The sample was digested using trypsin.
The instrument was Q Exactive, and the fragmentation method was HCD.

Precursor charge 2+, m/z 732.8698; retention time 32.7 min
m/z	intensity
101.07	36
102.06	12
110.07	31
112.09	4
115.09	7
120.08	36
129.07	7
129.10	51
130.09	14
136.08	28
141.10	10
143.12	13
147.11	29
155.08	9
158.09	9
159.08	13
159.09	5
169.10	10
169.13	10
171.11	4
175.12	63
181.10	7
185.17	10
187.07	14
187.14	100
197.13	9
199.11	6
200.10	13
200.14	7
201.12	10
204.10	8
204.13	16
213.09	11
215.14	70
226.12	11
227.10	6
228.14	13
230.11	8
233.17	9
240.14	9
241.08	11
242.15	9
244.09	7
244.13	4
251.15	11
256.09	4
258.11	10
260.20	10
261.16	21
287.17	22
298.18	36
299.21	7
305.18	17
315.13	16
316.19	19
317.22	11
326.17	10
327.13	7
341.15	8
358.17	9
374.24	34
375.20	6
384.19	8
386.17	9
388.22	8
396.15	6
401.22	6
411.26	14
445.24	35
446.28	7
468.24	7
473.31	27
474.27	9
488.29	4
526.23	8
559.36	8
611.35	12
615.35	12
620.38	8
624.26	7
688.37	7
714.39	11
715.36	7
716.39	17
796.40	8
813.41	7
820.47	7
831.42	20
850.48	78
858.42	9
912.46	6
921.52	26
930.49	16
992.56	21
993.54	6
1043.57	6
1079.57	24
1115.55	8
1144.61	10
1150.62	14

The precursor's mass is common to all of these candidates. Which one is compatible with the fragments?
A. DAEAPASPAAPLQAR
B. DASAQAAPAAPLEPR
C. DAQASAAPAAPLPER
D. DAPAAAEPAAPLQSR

C
b and y ion matches: 2 for A, 7 for B, 11 for C and 2 for D.

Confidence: strong, 90%
What each peak is: y1 = 175.12, y3 = 401.22, y5 = 611.35, y8 = 850.48, y9 = 921.52, y10 = 992.56, y11 = 1079.57, y12 = 1150.62, b2 = 187.07, b3 = 315.13, b4 = 386.17, y1-NH3 = 158.09, y3-NH3 = 384.19, b6-H2O = 526.23, a2 = 159.08, a4 = 358.17, internal ASA = 230.11, internal AAP = 240.14, imm Q = 101.07, imm E = 102.06, imm R-NH3 = 112.09